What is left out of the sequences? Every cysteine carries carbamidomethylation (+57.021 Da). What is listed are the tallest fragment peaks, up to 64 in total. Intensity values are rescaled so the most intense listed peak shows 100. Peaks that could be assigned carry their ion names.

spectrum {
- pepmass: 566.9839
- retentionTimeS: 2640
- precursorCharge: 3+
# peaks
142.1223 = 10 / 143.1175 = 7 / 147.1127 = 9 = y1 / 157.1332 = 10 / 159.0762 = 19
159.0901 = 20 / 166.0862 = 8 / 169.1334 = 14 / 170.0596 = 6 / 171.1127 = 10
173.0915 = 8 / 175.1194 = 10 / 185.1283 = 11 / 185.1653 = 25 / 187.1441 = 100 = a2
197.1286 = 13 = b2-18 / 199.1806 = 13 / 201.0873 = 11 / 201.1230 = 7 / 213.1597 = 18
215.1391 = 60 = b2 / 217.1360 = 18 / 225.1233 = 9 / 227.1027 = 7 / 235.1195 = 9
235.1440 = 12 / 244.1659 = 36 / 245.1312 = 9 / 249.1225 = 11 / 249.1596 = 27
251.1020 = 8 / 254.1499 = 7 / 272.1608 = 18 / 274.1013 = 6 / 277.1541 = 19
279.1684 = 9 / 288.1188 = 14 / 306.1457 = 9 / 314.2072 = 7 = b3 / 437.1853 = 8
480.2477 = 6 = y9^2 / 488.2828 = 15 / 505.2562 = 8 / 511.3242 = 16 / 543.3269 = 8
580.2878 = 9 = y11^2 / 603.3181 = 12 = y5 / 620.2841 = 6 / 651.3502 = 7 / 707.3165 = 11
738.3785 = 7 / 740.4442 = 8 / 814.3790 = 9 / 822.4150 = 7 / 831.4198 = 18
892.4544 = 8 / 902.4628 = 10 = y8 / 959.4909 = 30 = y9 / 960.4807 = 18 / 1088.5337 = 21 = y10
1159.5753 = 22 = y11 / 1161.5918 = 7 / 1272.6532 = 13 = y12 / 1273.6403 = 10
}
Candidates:
1. TIVIIAEGALDREGNK - 0.99
Calculated monoisotopic mass: 1697.9312 Da; Error: -0.8 ppm; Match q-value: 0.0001; Organism: Madurella mycetomatis

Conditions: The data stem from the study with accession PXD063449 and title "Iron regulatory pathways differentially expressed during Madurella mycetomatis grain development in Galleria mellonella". The analysed material came from Madurella mycetomatis. Conditions of this sample: strain: MM55; material: mycelia; treatment: iron limitation; time: 7 days; medium: iron-deplete yeast nitrogen base with glucose and glutamine, pH 6.5; extract: SDS lysate, FASP tryptic digest. Protease used: trypsin. Recorded with HCD fragmentation (instrument: Q Exactive).